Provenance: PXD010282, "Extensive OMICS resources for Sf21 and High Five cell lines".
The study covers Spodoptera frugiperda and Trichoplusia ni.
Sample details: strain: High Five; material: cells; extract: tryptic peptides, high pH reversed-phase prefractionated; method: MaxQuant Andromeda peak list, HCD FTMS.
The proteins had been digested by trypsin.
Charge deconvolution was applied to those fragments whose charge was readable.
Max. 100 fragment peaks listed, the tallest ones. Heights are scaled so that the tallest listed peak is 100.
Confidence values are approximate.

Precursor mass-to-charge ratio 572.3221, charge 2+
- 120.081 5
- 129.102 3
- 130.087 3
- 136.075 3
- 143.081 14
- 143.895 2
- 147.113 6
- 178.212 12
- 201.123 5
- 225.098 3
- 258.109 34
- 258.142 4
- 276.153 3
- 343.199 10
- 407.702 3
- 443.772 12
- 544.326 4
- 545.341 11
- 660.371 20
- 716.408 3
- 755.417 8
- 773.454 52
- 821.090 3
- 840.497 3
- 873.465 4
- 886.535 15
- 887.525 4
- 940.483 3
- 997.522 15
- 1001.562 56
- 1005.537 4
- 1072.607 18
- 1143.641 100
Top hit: AADILDRIEK, probability 99%
Chemical formula: C49H86N14O17; Monoisotopic mass: 1142.6295 Da; Explained intensity: 84%; Protein match: Pre-mRNA-processing factor 39 isoform X1 (LOC113504863, A0A7E5WSK8); Measured neutral mass: 1142.630 Da; Residues the ladder does not order: none
Peak labels:
* 1143.64 = precursor
* 1001.56 = y8
* 773.45 = y6
* 258.11 = b3
* 660.37 = y5
* 1072.61 = y9
* 997.52 = b9
* 886.54 = y7
* 143.08 = b2
* 443.77 = y7++
* 545.34 = y4
* 755.42 = b7
* 147.11 = y1
* 258.14 = y2-H2O
* 129.10 = y1-H2O
* 276.15 = y2
* 130.09 = y1-NH3